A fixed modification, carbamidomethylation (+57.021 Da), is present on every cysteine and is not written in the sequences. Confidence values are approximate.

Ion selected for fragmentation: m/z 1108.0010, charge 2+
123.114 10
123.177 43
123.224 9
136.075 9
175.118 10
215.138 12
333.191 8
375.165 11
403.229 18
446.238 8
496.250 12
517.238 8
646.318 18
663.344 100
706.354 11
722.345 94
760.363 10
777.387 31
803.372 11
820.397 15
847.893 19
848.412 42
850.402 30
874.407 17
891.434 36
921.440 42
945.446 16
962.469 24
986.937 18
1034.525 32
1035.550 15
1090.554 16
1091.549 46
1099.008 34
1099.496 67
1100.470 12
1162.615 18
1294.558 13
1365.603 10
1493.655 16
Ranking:
1. EIYDECNEKLAQPEYSAR | confident
PTMs: only the fixed ones; Molecular formula: C94H143N25O35S; Theoretical neutral mass: 2213.9899 Da; Intensity explained: 42%; Bonds covered: 10 of 17; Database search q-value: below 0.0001; Observed mass: 2213.987 Da
Annotated peaks:
mz,ion
175.118,y1
333.191,y3
496.250,y4
722.345,y6
850.402,y7
921.440,y8
1034.525,y9
1162.615,y10
847.893,y14++
986.937,y16++
1294.558,b10
1365.603,b11
1493.655,b12
215.138,a2
1099.496,p-NH3++
136.075,imm(Y)

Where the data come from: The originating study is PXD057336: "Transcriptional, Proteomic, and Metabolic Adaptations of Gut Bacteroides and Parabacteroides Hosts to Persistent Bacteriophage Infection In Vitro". The peptides result from digestion with trypsin. Precursors were fragmented using HCD; instrument: Orbitrap Exploris 480.